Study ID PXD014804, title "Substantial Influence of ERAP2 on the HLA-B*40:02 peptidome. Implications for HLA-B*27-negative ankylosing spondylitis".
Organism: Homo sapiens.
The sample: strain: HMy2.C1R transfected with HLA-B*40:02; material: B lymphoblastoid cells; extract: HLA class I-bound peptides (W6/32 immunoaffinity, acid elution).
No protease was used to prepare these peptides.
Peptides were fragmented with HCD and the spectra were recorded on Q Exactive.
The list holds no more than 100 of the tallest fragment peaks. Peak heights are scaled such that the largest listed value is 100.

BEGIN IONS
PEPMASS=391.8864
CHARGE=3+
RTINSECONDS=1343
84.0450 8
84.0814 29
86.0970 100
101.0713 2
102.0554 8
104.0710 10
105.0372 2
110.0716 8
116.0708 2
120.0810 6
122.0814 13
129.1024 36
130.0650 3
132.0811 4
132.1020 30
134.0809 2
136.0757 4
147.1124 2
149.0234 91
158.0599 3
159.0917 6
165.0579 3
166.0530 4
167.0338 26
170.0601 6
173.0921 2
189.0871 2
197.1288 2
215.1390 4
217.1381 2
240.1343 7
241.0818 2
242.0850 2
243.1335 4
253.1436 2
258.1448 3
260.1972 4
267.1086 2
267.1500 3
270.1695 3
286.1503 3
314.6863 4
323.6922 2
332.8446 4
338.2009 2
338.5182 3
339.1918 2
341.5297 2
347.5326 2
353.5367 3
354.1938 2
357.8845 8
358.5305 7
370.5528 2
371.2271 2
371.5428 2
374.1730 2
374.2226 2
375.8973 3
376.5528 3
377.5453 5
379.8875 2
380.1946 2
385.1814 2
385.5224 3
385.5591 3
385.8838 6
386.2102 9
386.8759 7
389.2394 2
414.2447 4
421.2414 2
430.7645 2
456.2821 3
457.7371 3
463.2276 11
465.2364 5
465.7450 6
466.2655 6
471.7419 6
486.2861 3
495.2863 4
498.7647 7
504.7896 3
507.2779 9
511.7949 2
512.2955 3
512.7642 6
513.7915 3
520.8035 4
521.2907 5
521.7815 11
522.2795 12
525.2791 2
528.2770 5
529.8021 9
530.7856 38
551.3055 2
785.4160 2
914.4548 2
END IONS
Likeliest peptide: LEREEKEKL
Estimated probability: 80%
Close rivals: IEREEKEKL (15%)
Mass alone cannot separate the I and L versions.
Neutral mass: 1172.637 Da
Peak annotations (best match): 132.1020 y_1; 260.1972 y_2; 389.2394 y_3; 323.6922 y_5^2; 466.2655 y_7^2; 530.7856 y_8^2; 354.1938 y_8^3; 243.1335 b_2; 528.2770 b_4; 785.4160 b_6; 914.4548 b_7; 457.7371 b_7^2; 521.7815 b_8^2; 371.2271 y_3-H2O; 314.6863 y_5-H2O^2; 215.1390 a_2; 385.8838 precursor-H2O^3; 386.2102 precursor-NH3^3; 84.0450 imm(E-H2O); 84.0814 imm(K-NH3); 86.0970 imm(L/I); 102.0554 imm(E); 522.2795 b_8^2+i